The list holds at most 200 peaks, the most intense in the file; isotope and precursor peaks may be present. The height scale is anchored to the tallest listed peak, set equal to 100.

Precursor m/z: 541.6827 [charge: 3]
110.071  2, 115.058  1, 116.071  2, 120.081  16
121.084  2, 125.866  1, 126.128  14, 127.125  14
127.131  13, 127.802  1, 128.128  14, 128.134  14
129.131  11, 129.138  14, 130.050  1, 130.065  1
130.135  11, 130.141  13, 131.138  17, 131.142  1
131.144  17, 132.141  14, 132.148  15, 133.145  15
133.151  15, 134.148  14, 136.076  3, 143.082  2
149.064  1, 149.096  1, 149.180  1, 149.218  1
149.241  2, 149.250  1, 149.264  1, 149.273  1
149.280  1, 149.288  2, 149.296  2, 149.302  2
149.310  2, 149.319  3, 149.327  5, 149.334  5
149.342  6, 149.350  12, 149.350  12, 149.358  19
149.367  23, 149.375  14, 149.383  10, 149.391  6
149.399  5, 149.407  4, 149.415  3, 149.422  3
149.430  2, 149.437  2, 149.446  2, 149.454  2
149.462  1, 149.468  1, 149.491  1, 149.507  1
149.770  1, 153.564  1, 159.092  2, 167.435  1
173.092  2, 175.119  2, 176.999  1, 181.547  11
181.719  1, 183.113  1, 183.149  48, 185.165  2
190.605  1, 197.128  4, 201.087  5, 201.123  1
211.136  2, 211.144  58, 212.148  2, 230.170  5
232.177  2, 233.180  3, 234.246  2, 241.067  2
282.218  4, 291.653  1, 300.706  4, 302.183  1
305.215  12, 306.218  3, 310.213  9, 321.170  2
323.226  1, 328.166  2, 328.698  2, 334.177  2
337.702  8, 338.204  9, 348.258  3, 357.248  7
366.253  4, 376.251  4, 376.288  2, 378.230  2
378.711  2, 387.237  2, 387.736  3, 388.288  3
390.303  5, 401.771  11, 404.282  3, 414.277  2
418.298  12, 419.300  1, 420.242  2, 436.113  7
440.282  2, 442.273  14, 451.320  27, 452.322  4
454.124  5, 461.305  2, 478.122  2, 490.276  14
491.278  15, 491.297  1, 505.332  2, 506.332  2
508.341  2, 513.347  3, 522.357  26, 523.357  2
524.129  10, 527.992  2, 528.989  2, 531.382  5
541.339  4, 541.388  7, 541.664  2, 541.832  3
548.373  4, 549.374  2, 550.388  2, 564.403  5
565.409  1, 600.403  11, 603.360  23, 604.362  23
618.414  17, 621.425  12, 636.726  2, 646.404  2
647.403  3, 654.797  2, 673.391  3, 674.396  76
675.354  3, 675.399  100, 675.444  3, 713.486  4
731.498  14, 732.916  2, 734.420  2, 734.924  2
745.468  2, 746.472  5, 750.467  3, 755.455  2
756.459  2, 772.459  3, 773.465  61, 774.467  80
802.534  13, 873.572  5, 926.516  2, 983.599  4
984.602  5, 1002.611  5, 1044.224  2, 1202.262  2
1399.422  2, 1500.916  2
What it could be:
1. [+304.2071]-ILSLAAEVAK[+304.2071] | 0.99
Formula: C62[13C]14H133N13[15N]4O20; Mass error: -0.1 ppm; Cleavages seen: 9 of 9; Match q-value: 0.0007; Source protein: IQ calmodulin-binding motif-containing protein 1 (Iqcb1, Q8BP00); Protein positions: 10-19
Marked peaks:
* 126.128 = reporter ion
* 127.125 = reporter ion
* 127.131 = reporter ion
* 128.128 = reporter ion
* 128.134 = reporter ion
* 129.131 = reporter ion
* 129.138 = reporter ion
* 130.135 = reporter ion
* 130.141 = reporter ion
* 131.138 = reporter ion
* 131.142 = reporter ion
* 131.144 = reporter ion
* 132.141 = reporter ion
* 132.148 = reporter ion
* 133.145 = reporter ion
* 133.151 = reporter ion
* 134.148 = reporter ion
* 305.215 = cleaved tag
* 306.218 = cleaved tag iso1
* 390.303 = a1
* 418.298 = b1
* 419.300 = b1 iso1
* 451.320 = y1
* 452.322 = y1 iso1
* 505.332 = y2-NH3
* 522.357 = y2
* 523.357 = y2 iso1
* 531.382 = b2
* 600.403 = b3-H2O
* 618.414 = b3
* 621.425 = y3
* 713.486 = b4-H2O
* 731.498 = b4
* 750.467 = y4
* 802.534 = b5
* 873.572 = b6
* 984.602 = b7-H2O
* 1002.611 = b7

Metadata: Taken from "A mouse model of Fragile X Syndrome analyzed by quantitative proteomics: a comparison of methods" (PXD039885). The sample comes from Mus musculus. Digestion: trypsin. These are HCD spectra acquired on Orbitrap Eclipse.